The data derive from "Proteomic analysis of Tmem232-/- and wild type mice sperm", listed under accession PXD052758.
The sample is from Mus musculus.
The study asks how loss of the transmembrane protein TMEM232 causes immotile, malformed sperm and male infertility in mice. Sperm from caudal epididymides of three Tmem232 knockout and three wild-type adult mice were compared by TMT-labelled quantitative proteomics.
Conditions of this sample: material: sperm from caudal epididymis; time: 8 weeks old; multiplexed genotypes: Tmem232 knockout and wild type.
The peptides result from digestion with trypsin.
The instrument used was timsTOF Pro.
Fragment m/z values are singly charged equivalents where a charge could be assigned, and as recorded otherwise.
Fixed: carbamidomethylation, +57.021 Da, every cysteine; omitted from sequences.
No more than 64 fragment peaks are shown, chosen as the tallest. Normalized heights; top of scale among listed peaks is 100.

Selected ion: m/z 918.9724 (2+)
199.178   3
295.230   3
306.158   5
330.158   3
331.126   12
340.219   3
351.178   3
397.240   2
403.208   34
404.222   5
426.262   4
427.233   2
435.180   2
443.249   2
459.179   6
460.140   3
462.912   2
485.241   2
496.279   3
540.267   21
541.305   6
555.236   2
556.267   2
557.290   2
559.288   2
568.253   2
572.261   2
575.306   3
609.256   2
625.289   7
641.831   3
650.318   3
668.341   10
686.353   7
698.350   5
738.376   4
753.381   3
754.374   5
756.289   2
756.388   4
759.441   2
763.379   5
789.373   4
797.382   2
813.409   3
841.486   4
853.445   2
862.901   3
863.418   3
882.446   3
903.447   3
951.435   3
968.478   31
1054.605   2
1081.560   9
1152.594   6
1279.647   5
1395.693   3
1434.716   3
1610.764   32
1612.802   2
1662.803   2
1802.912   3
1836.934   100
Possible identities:
1. ILSENQALSQNVHPMR (99%)
Chemical formula: C77H129N25O25S; Theoretical neutral mass: 1835.9312 Da; Precursor error: -0.5 ppm; Explained intensity: 67%; Bond coverage: 11 of 15; From protein: Cilia- and flagella-associated protein 53 (Cfap53, Q9D439); Species: Mus musculus
Fragment annotation:
  199.178 a(2)
  306.158 y(2)
  331.126 internal-SEN
  351.178 internal-NVH
  403.208 y(3)
  443.249 b(4)
  459.179 internal-SENQ
  540.267 y(4)
  557.290 b(5)
  738.376 b(7)-H2O
  753.381 y(6)
  756.388 b(7)
  797.382 y(14)-NH3(2+)
  951.435 y(8)-NH3
  968.478 y(8)
  1081.560 y(9)
  1152.594 y(10)
  1279.647 b(12)-H2O
  1434.716 b(13)
  1610.764 y(14)
  1662.803 b(15)
  1836.934 precursor